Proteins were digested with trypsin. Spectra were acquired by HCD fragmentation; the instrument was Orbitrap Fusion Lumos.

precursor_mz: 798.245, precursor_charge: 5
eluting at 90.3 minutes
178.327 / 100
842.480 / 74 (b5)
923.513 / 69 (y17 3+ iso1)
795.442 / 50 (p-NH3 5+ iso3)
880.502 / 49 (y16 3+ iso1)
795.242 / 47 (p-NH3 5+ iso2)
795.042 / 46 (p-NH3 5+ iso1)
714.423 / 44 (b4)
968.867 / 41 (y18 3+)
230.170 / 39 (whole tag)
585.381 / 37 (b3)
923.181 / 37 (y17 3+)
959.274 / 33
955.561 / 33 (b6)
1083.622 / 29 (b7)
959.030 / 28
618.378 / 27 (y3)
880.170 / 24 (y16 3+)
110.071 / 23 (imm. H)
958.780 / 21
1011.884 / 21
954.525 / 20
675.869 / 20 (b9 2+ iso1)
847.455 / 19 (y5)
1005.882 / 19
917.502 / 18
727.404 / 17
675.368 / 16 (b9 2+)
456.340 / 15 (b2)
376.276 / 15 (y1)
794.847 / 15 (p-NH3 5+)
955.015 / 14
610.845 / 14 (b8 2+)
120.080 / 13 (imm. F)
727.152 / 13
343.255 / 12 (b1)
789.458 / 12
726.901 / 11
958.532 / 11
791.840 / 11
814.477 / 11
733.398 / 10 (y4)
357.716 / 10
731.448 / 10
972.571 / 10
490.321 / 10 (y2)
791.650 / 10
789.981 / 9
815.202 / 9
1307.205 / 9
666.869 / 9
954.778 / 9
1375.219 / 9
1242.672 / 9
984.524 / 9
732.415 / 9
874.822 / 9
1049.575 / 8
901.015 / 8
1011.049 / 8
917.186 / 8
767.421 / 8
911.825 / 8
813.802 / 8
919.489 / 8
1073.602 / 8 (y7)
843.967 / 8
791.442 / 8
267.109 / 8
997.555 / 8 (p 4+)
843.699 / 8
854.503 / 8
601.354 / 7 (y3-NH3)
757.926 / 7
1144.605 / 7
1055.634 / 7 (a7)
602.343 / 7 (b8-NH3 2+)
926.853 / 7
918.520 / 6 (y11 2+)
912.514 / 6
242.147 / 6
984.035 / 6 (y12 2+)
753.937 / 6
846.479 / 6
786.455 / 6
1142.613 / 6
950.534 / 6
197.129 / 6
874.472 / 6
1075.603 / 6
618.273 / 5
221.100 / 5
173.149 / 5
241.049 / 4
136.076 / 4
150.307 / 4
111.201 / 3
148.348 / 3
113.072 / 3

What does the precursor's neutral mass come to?
3986.189 Da, from (m/z − 1.00728) × 5.

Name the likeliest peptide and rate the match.
(tmt)-LLEEQLQHEISNK(tmt)MEEFK(tmt)ILNDQNK(tmt) [99%]

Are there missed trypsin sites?
The enzyme failed to cut after K13 and K18, giving a count of 2.

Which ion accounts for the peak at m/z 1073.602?
The peak at m/z 1073.602 belongs to y7, i.e. the last 7 residues (ILNDQNK), charge 1+.

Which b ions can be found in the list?
b1, b2, b3, b4, b5, b6, b7, b8 and b9.

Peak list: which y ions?
y1, y2, y3, y4, y5, y7, y11, y12, y16, y17 and y18.